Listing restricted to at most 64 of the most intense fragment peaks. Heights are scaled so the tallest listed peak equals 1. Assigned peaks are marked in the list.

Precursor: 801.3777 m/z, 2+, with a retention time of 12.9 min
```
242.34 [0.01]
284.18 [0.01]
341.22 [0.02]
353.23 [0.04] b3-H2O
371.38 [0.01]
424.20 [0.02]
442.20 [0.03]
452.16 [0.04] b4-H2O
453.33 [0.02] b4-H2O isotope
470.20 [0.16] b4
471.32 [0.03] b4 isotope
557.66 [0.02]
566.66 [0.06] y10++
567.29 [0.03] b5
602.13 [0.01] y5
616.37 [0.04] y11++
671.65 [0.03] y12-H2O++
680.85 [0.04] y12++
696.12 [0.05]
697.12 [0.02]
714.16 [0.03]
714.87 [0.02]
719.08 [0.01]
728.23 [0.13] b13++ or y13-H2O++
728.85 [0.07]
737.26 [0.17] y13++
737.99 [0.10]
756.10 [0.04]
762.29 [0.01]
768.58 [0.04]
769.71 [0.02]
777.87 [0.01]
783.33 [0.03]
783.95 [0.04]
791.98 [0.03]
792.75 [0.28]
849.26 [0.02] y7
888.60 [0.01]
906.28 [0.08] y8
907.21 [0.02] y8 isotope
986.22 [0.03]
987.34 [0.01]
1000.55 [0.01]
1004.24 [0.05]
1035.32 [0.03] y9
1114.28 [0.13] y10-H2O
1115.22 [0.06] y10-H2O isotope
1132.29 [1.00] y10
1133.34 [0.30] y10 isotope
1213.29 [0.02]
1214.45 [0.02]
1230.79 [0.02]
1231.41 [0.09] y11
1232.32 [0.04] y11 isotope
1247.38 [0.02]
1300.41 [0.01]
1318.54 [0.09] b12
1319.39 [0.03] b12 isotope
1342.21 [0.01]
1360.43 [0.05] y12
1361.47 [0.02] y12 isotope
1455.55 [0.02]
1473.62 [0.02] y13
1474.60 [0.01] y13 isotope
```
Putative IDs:
#1 KLEVPEGSC(+57.02)C(+57.02)SAHK, 99%
Mods: carbamidomethylation on C9 and carbamidomethylation on C10 | Formula: C65H108N20O23S2 | Calculated mass: 1600.7338 Da | Backbone bonds with an ion: 9 of 13 | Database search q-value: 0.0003 | From protein: Methylmalonyl-CoA mutase (Amuc_1984, B2UNS9) | Location: 463-476 | Species: Akkermansia muciniphila | Measured neutral mass: 1600.741 Da | Stretches of unproven order: S8-C9, C10-A12, H13-K14

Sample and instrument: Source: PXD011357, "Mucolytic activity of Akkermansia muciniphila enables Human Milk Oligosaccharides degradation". Sample: Akkermansia muciniphila ATCC BAA-835. The study asks whether Akkermansia muciniphila can grow on human milk and degrade human milk oligosaccharides using its mucin-degrading enzymes. Label-free proteomics compared cells grown in basal medium with purified mucin (15 h) against cells grown with 10% human milk (48 h), with 4 biological replicates each and each gel lane cut into three slices. Sample conditions: strain: Muc T (ATCC BAA-835); material: cells; genotype: wild type; medium: basal medium with 0.5% purified mucin; time: 15 h. The proteins had been digested by trypsin. Note that the data were acquired on LTQ Orbitrap with CID fragmentation. Fragment m/z values are accurate only to about 0.5.